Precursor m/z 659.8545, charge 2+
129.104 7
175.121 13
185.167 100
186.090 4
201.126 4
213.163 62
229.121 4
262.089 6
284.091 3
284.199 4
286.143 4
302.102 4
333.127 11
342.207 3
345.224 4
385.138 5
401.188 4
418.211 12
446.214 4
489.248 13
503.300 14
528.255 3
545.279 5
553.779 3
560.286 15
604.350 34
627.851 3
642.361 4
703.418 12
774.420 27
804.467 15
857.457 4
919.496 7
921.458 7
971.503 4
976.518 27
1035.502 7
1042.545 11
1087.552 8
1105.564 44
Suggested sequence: LVANM[Oxidation]ITAAGADR
Chance of being right: 99%
Mods: oxidation on M5 | Molecular formula: C54H95N17O19S | Monoisotopic mass: 1317.6711 Da | Cleavages seen: 8 of 12 | Precursor neutral mass: 1317.694 Da | Order taken from the database: L1-V2, I6-T7, G10-D12
Assignments: 175.121 = y1, 418.211 = y4, 489.248 = y5, 560.286 = y6, 774.420 = y8, 921.458 = y9, 1035.502 = y10, 553.779 = y11++, 213.163 = b2, 284.199 = b3, 545.279 = b5, 401.188 = y4-NH3, 857.457 = y9-CH4SO, 971.503 = y10-CH4SO, 1042.545 = y11-CH4SO, 528.255 = b5-NH3, 185.167 = a2, 627.851 = p-CH4SO++, 186.090 = AN internal, 262.089 = NM[Oxidation] internal, 333.127 = ANM[Oxidation] internal, 446.214 = ANM[Oxidation]I internal
Probably co-isolated: LVEGDTVTGTVAR [z=2] - 342.207 = b3, 503.300 = y5, 604.350 = y6, 703.418 = y7, 804.467 = y8, 919.496 = y9, 976.518 = y10, 1105.564 = y11

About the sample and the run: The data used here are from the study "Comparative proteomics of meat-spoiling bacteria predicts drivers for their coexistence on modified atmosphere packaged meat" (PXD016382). Sample conditions: material: bacterial cells; medium: meat simulation medium; time: exponential growth phase. The proteins underwent trypsin digestion. The mass spectrometer used was Q Exactive HF-X, with HCD as the fragmentation method.